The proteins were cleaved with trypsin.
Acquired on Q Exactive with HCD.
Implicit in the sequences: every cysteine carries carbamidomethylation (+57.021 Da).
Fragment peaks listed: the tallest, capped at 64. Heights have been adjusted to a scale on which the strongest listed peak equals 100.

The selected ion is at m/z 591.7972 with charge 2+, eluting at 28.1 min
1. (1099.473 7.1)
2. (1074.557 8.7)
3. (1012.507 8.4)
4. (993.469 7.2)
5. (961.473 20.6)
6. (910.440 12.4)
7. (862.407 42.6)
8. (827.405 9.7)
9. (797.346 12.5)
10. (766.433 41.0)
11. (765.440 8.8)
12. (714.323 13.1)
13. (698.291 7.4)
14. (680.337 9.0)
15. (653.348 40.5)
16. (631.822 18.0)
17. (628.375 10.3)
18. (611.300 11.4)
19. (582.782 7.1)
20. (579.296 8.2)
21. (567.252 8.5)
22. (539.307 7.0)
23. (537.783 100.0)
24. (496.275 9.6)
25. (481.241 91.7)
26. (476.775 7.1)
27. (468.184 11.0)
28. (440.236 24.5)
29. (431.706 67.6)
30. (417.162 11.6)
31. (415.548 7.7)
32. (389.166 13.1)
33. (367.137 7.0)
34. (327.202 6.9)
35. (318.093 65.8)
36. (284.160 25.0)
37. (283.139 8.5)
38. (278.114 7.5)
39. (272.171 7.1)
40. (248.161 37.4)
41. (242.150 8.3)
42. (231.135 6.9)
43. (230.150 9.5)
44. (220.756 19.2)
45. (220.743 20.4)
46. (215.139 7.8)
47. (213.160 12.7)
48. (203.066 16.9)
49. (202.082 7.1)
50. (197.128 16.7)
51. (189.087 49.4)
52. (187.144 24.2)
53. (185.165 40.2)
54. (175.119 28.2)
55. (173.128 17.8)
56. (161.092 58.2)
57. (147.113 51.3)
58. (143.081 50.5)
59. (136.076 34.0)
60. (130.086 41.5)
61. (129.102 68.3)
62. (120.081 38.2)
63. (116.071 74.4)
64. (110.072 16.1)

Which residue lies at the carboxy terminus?
R, arginine.

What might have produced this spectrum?
SDDVINVAGHR
Assignment confidence: high, 99%

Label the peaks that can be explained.
H immonium: 110.072
y1: 175.119
b2: 203.066
b3: 318.093
a4: 389.166
b4: 417.162
y4: 440.236
y5: 539.307
y6: 653.348
y7: 766.433

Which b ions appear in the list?
b2, b3 and b4.

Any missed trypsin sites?
No, none.